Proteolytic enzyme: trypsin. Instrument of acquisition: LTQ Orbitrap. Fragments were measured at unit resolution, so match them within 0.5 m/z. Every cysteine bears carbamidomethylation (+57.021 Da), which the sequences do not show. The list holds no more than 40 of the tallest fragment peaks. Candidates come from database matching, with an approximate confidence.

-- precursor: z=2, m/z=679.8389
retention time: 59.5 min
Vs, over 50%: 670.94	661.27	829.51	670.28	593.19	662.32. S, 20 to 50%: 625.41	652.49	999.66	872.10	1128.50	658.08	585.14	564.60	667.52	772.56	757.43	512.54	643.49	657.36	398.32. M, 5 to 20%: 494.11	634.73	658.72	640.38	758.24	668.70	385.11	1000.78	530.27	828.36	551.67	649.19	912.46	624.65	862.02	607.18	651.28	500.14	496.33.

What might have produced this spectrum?
1. TEEGLGFNIMGGK[Label:13C(6)] | 99%

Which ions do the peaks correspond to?
398.32 [y4]; 625.41 [y6]; 772.56 [y7]; 829.51 [y8]; 999.66 [y10]; 530.27 [b5]; 670.94 [precursor-H2O^2]; 1000.78 [y10 13C]

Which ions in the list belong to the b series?
b5.

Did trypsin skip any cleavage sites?
There are none.